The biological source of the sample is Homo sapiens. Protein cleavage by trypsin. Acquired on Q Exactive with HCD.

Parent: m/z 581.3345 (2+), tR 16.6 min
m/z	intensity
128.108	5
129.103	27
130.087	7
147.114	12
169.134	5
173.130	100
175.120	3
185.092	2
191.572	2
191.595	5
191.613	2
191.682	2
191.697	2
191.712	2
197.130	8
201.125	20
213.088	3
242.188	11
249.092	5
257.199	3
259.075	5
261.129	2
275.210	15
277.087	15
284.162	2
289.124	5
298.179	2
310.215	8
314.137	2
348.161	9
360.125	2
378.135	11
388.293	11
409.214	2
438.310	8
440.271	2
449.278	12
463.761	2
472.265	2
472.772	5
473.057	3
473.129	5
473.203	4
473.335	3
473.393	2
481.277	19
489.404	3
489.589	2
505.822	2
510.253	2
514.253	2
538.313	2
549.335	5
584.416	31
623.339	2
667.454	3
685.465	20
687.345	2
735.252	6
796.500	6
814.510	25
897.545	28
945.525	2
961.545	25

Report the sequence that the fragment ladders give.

With a charge of 2+, the precursor at m/z 581.3345 amounts to 1160.654 Da as a neutral molecule.

Starting from water plus a proton (19.018), the y series reads from the C-terminus:
y1 147.114: +128.096 = K
y2 275.210: +128.096 = K
y3 388.293: +113.083 = L/I
y5 584.416: +196.123 = a gap consistent with P + V
y6 685.465: +101.049 = T
y7 814.510: +129.045 = E
y8 961.545: +147.035 = M(+15.99)
Intact peptide (MH+) less the final y ion: 200.12 = a gap consistent with L/I + S, or T + V

b ions read from the N-terminal end; the starting point is a proton (1.007):
b2 201.125: +200.118 = a gap consistent with L/I + S, or T + V
b3 348.161: +147.036 = M(+15.99)

These singly charged ions give only part of the sequence: [200.118 Da]M(ox)ET[196.123 Da]LKK. L stands for leucine or isoleucine, which have the same mass.

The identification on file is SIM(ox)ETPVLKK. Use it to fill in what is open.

- SI: calculated 200.116, observed 200.118
- PV: calculated 196.121, observed 196.123
Peptide mass: 1160.647 Da (calculated).

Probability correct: 0.99
Explained peaks:
- y1-H2O+, 129.10
- y1-NH3+, 130.09
- y1+, 147.11
- int PV-CO, 169.13
- a2+, 173.13
- int PV, 197.13
- b2+, 201.13
- int LK, 242.19
- int M(ox)E-CO, 249.09
- y2-H2O+, 257.20
- int M(ox)E-H2O, 259.08
- int IM(ox), 261.13
- y2+, 275.21
- int M(ox)E, 277.09
- b3-CH4SO+, 284.16
- int TPV, 298.18
- int PVL, 310.22
- b3+, 348.16
- int M(ox)ET-H2O, 360.13
- int M(ox)ET, 378.14
- y3+, 388.29
- int PVLK, 438.31
- y8-CH4SO++, 449.28
- y8++, 481.28
- b5-CH4SO+, 514.25
- p-CH4SO++, 549.34
- y5+, 584.42
- y6-H2O+, 667.45
- y6+, 685.47
- y7-H2O+, 796.50
- y7+, 814.51
- y8-CH4SO+, 897.55
- y8+, 961.55